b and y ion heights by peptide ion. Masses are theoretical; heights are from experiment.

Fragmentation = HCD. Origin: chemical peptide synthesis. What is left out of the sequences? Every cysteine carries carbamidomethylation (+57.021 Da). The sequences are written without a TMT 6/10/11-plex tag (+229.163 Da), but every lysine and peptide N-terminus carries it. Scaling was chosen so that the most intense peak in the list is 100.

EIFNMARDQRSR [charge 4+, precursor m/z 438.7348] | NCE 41
    175.1190 30 <y1>
    209.6297 2 <y3++>
    262.1510 19 <y2>
    273.6590 100 <y4++>
    331.1725 2 <y5++>
    359.2128 51 <b1>
    409.2230 1 <y6++>
    418.2521 1 <y3>
    472.2969 29 <b2>
    510.2618 1 <y8++>
    546.2971 10 <b7++>
    567.2833 1 <y9++>
    603.8105 16 <b8++>
    619.3653 8 <b3>
    640.8174 2 <y10++>
    667.8398 2 <b9++>
    697.3595 2 <y11++>
    733.4082 13 <b4>
    864.4487 3 <b5>
    935.4858 2 <b6>

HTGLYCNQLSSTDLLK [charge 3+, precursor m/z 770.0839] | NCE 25
    376.2757 57 <y1>
    489.3598 43 <y2>
    538.2632 14 <b7++>
    602.2925 100 <b8++>
    602.4438 29 <y3>
    658.8346 43 <b9++>
    702.3506 14 <b10++>
    717.4708 29 <y4>
    801.4457 14 <b5>
    818.5185 29 <y5>
    853.9039 29 <b13++>
    905.5505 29 <y6>
    910.4459 14 <b14++>
    992.5825 57 <y7>
    1105.6666 14 <y8>

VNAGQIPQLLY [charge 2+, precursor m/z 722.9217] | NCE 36
    182.0812 2 <y1>
    295.1652 3 <y2>
    329.2386 3 <b1>
    443.2816 3 <b2>
    514.3187 5 <b3>
    571.3401 10 <b4>
    633.3607 3 <y5>
    699.3987 100 <b5>
    812.4828 89 <b6>
    1037.5941 16 <b8>
    1150.6782 2 <b9>

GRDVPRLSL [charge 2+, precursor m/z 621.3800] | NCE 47
    132.1019 22 <y1>
    219.1339 44 <y2>
    287.1917 17 <b1>
    293.1896 6 <y5++>
    329.1977 14 <b4++>
    377.7241 14 <b5++>
    443.2928 39 <b2>
    455.7747 42 <b6++>
    488.3191 8 <y4>
    512.3167 11 <b7++>
    555.8327 19 <b8++>
    558.3197 83 <b3>
    585.3719 53 <y5>
    657.3881 14 <b4>
    684.4403 100 <y6>
    754.4409 22 <b5>
    799.4672 22 <y7>

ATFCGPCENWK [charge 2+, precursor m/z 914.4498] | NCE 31
    301.2073 48 <b1>
    376.2757 69 <y1>
    402.2550 48 <b2>
    549.3234 41 <b3>
    562.3550 44 <y2>
    676.3979 49 <y3>
    709.3541 64 <b4>
    766.3755 47 <b5>
    805.4406 22 <y4>
    1062.5239 58 <y6>
    1119.5454 100 <y7>
    1152.5016 42 <b8>
    1266.5444 47 <b9>
    1279.5760 74 <y8>
    1426.6445 50 <y9>
    1452.6238 37 <b10>
    1527.6921 62 <y10>

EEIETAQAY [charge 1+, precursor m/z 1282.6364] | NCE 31
    182.0812 1 <y1>
    359.2128 24 <b1>
    488.2554 67 <b2>
    601.3395 47 <b3>
    730.3821 100 <b4>
    831.4297 78 <b5>
    902.4669 75 <b6>
    1030.5254 94 <b7>
    1101.5625 43 <b8>

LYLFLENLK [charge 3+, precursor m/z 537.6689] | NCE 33
    245.1835 2 <y2++>
    376.2757 100 <y1>
    489.3598 49 <y2>
    506.3176 83 <b2>
    603.4027 79 <y3>
    619.4017 88 <b3>
    732.4453 71 <y4>
    766.4701 44 <b4>
    845.5294 35 <y5>
    879.5541 6 <b5>
    992.5978 4 <y6>
    1008.5967 2 <b6>

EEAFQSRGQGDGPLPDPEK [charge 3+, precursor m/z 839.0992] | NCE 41
    301.6892 5 <y3++>
    359.2128 15 <b1>
    376.2757 42 <y1>
    488.2554 15 <b2>
    539.2800 2 <b7++>
    559.2925 17 <b3>
    602.3711 100 <y3>
    706.3609 9 <b4>
    717.3980 3 <y4>
    717.8442 22 <b11++>
    746.3549 5 <b12++>
    794.8813 3 <b13++>
    814.4508 10 <y5>
    834.4195 10 <b5>
    851.4233 3 <b14++>
    921.4515 4 <b6>
    957.4632 6 <b16++>
    1081.6091 2 <y8>
    1434.6810 2 <b11>

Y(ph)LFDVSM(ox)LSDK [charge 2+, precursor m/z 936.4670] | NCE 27
    376.2757 100 <y1>
    473.1999 18 <b1>
    491.3027 11 <y2>
    578.3347 15 <y3>
    586.2839 17 <b2>
    691.4188 9 <y4>
    733.3524 15 <b3>
    838.4542 5 <y5>
    848.3793 67 <b4>
    925.4862 22 <y6>
    947.4477 25 <b5>
    1024.5546 28 <y7>
    1139.5815 7 <y8>
    1181.5151 3 <b7>
    1294.5992 7 <b8>
    1399.7340 6 <y10>
    1496.6582 22 <b10>

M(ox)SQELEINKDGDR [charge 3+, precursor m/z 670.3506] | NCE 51
    175.1190 100 <y1>
    290.1459 3 <y2>
    347.1674 95 <y3>
    377.2056 5 <b1>
    410.2297 1 <y5++>
    462.1943 7 <y4>
    464.2376 2 <b2>
    467.2512 2 <y6++>
    523.7932 3 <y7++>
    592.2962 3 <b3>
    644.8566 2 <y9++>
    721.3388 4 <b4>
    819.4522 2 <y5>
    933.4951 3 <y6>
    1046.5792 3 <y7>
    1175.6218 3 <y8>
    1288.7058 2 <y9>

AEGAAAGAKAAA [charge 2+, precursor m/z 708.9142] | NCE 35
    161.0921 2 <y2>
    301.2073 34 <b1>
    430.2499 44 <b2>
    487.2714 14 <b3>
    593.3532 68 <b9++>
    628.8718 100 <b10++>
    660.4242 15 <y5>
    664.3903 70 <b11++>
    757.4042 14 <b7>
    788.4828 21 <y7>
    859.5199 16 <y8>
    930.5570 6 <y9>
    987.5784 23 <y10>
    1116.6211 14 <y11>

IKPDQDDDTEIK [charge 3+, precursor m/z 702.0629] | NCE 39
    343.2543 21 <b1>
    350.7597 21 <b2++>
    376.2757 51 <y1>
    456.7996 100 <b4++>
    489.3598 31 <y2>
    520.8289 4 <b5++>
    578.3423 28 <b6++>
    618.4024 16 <y3>
    635.8558 23 <b7++>
    693.3693 34 <b8++>
    700.5121 12 <b2>
    719.4501 27 <y4>
    743.8931 9 <b9++>
    808.4144 14 <b10++>
    834.4770 12 <y5>
    864.9564 3 <b11++>
    881.4672 8 <y11++>
    912.5919 5 <b4>
    949.5040 9 <y6>
    1064.5309 3 <y7>
    1192.5895 6 <y8>
    1270.7043 2 <b7>
    1404.6692 4 <y10>

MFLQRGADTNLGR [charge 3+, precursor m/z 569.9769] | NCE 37
    175.1190 58 <y1>
    232.1404 13 <y2>
    345.2245 10 <y3>
    361.2107 32 <b1>
    453.2651 16 <b5++>
    459.2674 10 <y4>
    508.2791 68 <b2>
    517.2944 6 <b7++>
    544.2838 6 <y10++>
    560.3151 100 <y5>
    574.8078 94 <b8++>
    600.8258 6 <y11++>
    621.3632 52 <b3>
    625.3317 19 <b9++>
    674.3600 23 <y12++>
    675.3420 29 <y6>
    682.3531 71 <b10++>
    738.8951 6 <b11++>
    746.3792 29 <y7>
    749.4218 19 <b4>
    767.4059 29 <b12++>
    803.4006 55 <y8>

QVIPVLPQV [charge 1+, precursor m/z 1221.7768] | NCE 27
    343.1976 18 <y3>
    358.2288 6 <b1>
    456.2816 4 <y4>
    457.2972 22 <b2>
    570.3813 100 <b3>
    652.4028 19 <y6>
    667.4340 3 <b4>
    765.4869 5 <y7>
    766.5024 35 <b5>
    879.5865 93 <b6>
    1104.6979 4 <b8>